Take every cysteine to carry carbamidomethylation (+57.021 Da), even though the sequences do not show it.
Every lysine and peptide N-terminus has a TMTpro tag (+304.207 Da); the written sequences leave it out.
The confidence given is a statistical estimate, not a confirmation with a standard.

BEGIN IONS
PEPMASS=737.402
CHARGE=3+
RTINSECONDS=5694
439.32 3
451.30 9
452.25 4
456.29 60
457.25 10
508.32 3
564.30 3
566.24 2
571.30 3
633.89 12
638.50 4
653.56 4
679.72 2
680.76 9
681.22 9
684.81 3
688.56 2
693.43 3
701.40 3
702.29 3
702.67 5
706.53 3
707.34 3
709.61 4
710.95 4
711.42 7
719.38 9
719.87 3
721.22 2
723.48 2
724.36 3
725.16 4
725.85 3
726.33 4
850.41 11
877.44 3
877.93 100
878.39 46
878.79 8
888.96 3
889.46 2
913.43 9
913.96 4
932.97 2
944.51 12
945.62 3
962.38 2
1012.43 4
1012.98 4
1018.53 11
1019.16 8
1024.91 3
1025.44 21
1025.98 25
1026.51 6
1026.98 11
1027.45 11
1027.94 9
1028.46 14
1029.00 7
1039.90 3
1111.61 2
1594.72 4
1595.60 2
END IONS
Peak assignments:
456.29: y4
571.30: y5 +D
944.51: y8 +PYL
680.76: y11^2+ +FLR
888.96: y14^2+ +TWE
721.22: b3 +ETW
850.41: b4 +E
633.89: b7^2+ +FLR
877.93: b11^2+
913.43: b12^2+ +A
1018.53: b14^2+ +PL
439.32: y4-NH3
693.43: a3
457.25: y4 isotope
945.62: y8 isotope
Possible identities:
1. ETWEFLRPYLDAPLR - confident
Mods: only the fixed ones | Chemical formula: C98[13C]7H157N23[15N]2O27 | Calculated monoisotopic mass: 2209.1856 Da | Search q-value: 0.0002 | From protein: Trehalose synthase (KY5_0700, A0A291Q2I5) | Protein's organism: Streptomyces formicae | Precursor neutral mass: 2209.184 Da

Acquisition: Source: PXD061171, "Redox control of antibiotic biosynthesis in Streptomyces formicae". Sample origin: Streptomyces formicae. Recorded for this sample: material: whole-cell biomass; medium: SFM agar; time: 5 days growth. Peptides were generated by digestion with trypsin. The spectra come from Orbitrap Eclipse, and fragmentation was by CID. Fragment m/z values are accurate only to about 0.5.